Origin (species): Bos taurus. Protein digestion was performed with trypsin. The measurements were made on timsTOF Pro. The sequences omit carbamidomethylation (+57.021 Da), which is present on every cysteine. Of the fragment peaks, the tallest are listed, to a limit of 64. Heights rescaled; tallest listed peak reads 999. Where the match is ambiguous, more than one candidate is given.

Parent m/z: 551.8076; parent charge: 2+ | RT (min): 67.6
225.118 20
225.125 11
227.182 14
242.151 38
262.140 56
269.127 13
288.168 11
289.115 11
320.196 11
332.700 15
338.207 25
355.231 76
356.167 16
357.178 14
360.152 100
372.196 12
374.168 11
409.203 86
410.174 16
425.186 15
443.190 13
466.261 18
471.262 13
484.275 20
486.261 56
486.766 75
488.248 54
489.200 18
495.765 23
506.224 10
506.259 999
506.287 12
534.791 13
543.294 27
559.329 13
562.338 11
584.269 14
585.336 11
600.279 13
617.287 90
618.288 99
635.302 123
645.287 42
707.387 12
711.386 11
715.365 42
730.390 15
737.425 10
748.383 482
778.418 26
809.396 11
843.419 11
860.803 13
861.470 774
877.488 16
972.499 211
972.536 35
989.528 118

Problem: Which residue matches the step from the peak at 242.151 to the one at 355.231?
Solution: The two peaks differ by 113.080; this matches leucine or isoleucine (L/I), residue mass 113.084.

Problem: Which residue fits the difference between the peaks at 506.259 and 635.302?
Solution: Gap 129.043: glutamate (E), residue mass 129.043.

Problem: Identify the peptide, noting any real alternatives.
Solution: LQLLEPFDK
Match probability: 99%

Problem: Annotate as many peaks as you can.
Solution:
y2: 262.14
y3: 409.20
y4: 506.26
y5: 635.30
y6: 748.38
y7: 861.47
y8: 989.53
b2: 242.15
b3: 355.23
y4-H2O: 488.25
y5-H2O: 617.29
y8-NH3: 972.50
y8-H2O^2: 486.26
b2-NH3: 225.13
b3-NH3: 338.21
p-NH3^2: 543.29
internal PFD: 360.15
internal EPF: 374.17
internal QLLE: 484.28
internal EPFD: 489.20

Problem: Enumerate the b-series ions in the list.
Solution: b2 and b3.

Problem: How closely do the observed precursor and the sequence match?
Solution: Calculated m/z 551.8108 implies an error of -5.8 ppm.